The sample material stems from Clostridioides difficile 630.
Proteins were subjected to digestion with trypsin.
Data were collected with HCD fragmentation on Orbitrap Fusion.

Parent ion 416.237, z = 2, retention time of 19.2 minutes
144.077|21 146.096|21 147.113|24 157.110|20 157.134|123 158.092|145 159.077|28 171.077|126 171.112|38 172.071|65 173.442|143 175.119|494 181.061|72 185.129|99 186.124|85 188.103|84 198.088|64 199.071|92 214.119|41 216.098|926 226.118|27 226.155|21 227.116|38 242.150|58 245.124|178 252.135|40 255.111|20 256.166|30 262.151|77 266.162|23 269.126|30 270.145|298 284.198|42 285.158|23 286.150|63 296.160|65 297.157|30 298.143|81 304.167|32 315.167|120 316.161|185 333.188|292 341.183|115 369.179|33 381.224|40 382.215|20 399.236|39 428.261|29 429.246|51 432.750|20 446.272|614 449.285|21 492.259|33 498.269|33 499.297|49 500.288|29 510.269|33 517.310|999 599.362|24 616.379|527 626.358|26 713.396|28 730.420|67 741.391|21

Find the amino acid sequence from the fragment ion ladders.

The precursor ion at m/z 416.237 carries charge 2+, so its neutral mass is 830.459 Da.

Reading from the C-terminal end, the y series starts at water plus a proton (19.018):
y1 175.119: +156.101 = R
y2 262.151: +87.032 = S
y3 333.188: +71.037 = A
y4 446.272: +113.084 = L/I
y5 517.310: +71.038 = A
y6 616.379: +99.069 = V
y7 730.420: +114.041 = N
What is left from the last y ion to MH+: 101.05 = T

b series, N-terminal end first, starting from the mass of a proton (1.007):
b2 216.098: +215.091 = possibly N + T, or Q + S (order not shown)
b3 315.167: +99.069 = V

Spectrum assigned to TNVAIASR (calc. 830.461 Da). The mass differences alone cannot distinguish L from I.

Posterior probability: 0.99
Fragment annotation: 517.310 -> y5, 216.098 -> b2, 446.272 -> y4, 616.379 -> y6, 175.119 -> y1, 333.188 -> y3, 316.161 -> y3-NH3, 245.124 -> y2-NH3, 158.092 -> y1-NH3, 157.134 -> internal AI-CO, 315.167 -> b3, 185.129 -> internal AI, 199.071 -> b2-NH3, 186.124 -> internal NV-CO, 188.103 -> a2, 298.143 -> b3-NH3, 262.151 -> y2, 730.420 -> y7, 198.088 -> b2-H2O, 429.246 -> y4-NH3, 284.198 -> internal VAI, 214.119 -> internal NV, 171.112 -> internal VA, 369.179 -> b4-NH3, 297.157 -> b3-H2O, 256.166 -> internal AIA, 428.261 -> y4-H2O, 500.288 -> y5-NH3, 713.396 -> y7-NH3, 159.077 -> internal AS, 285.158 -> internal NVA, 157.110 -> y1-H2O